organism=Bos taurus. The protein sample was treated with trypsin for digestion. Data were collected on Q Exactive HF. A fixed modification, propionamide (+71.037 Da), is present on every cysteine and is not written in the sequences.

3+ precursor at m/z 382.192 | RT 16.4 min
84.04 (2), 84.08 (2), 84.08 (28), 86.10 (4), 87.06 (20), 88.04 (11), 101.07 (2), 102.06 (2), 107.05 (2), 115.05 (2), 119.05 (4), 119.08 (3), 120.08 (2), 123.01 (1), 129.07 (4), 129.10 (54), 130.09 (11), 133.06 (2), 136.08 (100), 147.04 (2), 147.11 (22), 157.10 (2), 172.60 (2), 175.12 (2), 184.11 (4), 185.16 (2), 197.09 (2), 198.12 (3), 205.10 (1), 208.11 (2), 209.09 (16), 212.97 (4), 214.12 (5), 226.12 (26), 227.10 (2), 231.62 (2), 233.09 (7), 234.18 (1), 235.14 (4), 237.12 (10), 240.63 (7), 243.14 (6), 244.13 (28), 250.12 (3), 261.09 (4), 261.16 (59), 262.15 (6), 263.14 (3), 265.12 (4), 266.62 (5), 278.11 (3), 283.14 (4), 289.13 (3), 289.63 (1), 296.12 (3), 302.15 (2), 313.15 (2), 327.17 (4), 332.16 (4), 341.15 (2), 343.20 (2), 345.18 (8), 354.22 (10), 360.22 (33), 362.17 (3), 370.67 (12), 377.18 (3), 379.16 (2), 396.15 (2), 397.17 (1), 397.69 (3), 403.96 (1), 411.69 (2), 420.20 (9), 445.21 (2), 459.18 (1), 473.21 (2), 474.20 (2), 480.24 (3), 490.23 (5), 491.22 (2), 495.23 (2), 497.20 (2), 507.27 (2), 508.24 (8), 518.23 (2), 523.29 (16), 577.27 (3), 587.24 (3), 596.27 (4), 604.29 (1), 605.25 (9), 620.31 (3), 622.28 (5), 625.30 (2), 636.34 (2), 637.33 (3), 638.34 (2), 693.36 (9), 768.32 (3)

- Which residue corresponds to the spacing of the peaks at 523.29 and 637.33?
  The difference is 114.04, which corresponds to asparagine (N), residue mass 114.04.

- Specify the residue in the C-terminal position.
  Lysine (K)

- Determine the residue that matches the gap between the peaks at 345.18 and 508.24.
  The peaks are 163.06 apart, matching tyrosine (Y) with residue mass 163.06.

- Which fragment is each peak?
  Y immonium (136.08), y2 (261.16), y1-H2O (129.10), y3 (360.22), b2 (244.13), K-NH3 immonium (84.08), b2-H2O (226.12), y1 (147.11), N immonium (87.06), y4 (523.29), y1-NH3 (130.09), a1 (88.04), internal TY-CO (237.12), b5-NH3 (605.25), b3 (345.18), b4 (508.24), y2-H2O (243.14), b4-H2O (490.23), internal VN (214.12), b5 (622.28), internal YV-CO (235.14), b3-H2O (327.17), internal TY (265.12), internal YN (278.11), y5-NH3 (620.31), a4 (480.24), internal YV (263.14), y5 (637.33), internal YN-CO (250.12), b6-NH3 (768.32), internal NYV (377.18), internal TYN (379.16), b2-NH3 (227.10), y3-NH3 (343.20), b4-NH3 (491.22)

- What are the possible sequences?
  DKTYNYVNK
How sure: confident

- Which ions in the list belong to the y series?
  y1, y2, y3, y4 and y5.

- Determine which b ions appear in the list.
  b2, b3, b4 and b5.

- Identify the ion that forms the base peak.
  The peak at m/z 136.08 is the ion Y immonium, which here means the immonium ion of tyrosine.

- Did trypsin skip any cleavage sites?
  Count: 1. Location: after K2.